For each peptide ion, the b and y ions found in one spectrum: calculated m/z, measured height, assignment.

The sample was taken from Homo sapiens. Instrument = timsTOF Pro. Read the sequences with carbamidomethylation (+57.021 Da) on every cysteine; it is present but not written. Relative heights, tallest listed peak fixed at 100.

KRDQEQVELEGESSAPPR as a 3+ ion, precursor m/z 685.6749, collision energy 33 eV
442.733 70 b7++
507.254 78 b8++
521.762 52 y10++
527.294 35 y5
528.289 64 b4
563.796 66 b9++
614.326 51 y6
628.318 82 b10++
656.828 58 b11++
657.331 61 b5
721.350 57 b12++
785.390 50 b6
800.390 31 y8
884.458 62 b7
929.432 100 y9
1013.501 50 b8
1042.516 12 y10
1126.585 35 b9
1171.559 24 y11
1312.649 6 b11

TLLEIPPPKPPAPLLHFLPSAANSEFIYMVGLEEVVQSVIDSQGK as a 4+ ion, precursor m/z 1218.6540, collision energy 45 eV
419.225 68 y4
457.266 68 b4
534.252 97 y5
570.350 56 b5
667.403 9 b6
746.404 85 y7
833.436 81 y8
1060.563 100 y10
1159.632 34 y11

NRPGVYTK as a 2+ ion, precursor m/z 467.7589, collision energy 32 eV
368.204 13 b3
411.224 40 y3
510.292 13 y4
567.314 50 y5
664.366 100 y6
687.357 38 b6
820.468 38 y7

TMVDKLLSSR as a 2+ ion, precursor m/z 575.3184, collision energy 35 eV
233.095 100 b2
447.191 72 b4
575.351 68 y5
703.446 41 y6
818.473 82 y7
917.541 69 y8

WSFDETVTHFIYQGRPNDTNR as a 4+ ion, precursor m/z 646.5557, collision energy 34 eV
390.210 74 y3
529.260 100 y9++
610.792 83 y10++
667.334 67 y11++
740.868 86 y12++
809.398 93 y13++
859.922 61 y14++
929.455 95 y8
959.980 100 y16++
1024.501 73 y17++
1082.014 65 y18++
1480.729 9 y12

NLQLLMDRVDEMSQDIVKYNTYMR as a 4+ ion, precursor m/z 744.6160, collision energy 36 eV
228.134 100 b2
356.193 76 b3
537.774 51 y8++
594.316 64 y9++
684.313 57 y5
847.377 48 y6
975.472 31 y7
1074.514 44 y17++
1074.540 20 y8
1302.651 20 y10

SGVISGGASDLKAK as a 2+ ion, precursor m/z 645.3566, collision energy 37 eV
218.150 57 y2
244.129 80 b3
346.245 37 y3
357.213 61 b4
444.245 44 b5
459.329 22 y4
574.356 89 y5
629.325 24 b8
661.388 33 y6
716.357 6 b9
732.425 34 y7
789.446 33 y8
846.468 51 y9
933.500 100 y10
944.468 42 b11
1046.584 48 y11

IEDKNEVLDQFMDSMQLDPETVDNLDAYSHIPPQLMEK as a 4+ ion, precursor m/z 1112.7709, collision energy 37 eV
520.280 9 y4
592.793 98 b10++
729.341 94 b6
745.391 73 y6
789.361 50 b13++
828.410 58 b7
842.444 51 y7
898.398 50 b15++
941.494 35 b8
955.528 100 y8
1018.969 11 b17++
1036.012 66 y18++
1076.482 61 b18++
1125.009 96 b19++
1149.060 42 y20++
1206.573 62 y21++
1263.115 8 y22++

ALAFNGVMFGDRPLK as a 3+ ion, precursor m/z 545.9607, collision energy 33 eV
513.351 48 y4
560.303 12 y10++
685.399 50 y6
832.468 70 y7
963.508 51 y8
1233.641 100 y11

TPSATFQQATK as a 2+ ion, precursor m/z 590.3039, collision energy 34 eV
357.177 52 b4
447.256 91 y4
575.315 51 y5
722.383 40 y6
733.352 18 b7
823.431 97 y7
861.410 42 b8
894.468 100 y8
981.500 63 y9

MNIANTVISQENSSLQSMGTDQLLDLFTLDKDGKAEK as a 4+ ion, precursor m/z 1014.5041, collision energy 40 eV
359.175 44 b3
532.309 15 y5
544.255 77 b5
645.302 32 b6
740.388 44 y13++
744.371 36 b7
775.431 14 y7
857.455 52 b8
944.487 25 b9
1025.539 49 y18++
1054.050 68 y19++
1072.546 32 b10
1104.589 100 y10
1119.570 46 y20++
1163.086 45 y21++
1227.115 56 y22++
1251.658 5 y11
1283.657 60 y23++

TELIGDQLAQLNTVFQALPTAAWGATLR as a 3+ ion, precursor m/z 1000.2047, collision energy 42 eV
231.098 37 b2
344.182 100 b3
389.251 45 y3
457.266 25 b4
517.309 35 y5
522.285 57 y10++
629.314 17 b6
703.389 24 y6
751.909 26 y14++
757.373 43 b7
774.426 41 y7
845.463 28 y8
870.457 36 b8
941.494 21 b9
946.510 41 y9
965.531 40 y18++
1043.563 31 y10
1065.079 28 y20++
1156.647 42 y11
1182.636 14 b11
1227.684 25 y12
1397.727 33 b13

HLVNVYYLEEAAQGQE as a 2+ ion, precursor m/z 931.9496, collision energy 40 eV
251.150 61 b2
333.140 57 y3
461.199 48 y4
532.236 97 y5
563.330 51 b5
603.273 100 y6
726.393 63 b6
732.316 85 y7
889.457 53 b7
974.443 51 y9
1002.541 46 b8
1260.626 38 b10
1331.663 46 b11
1530.759 35 b13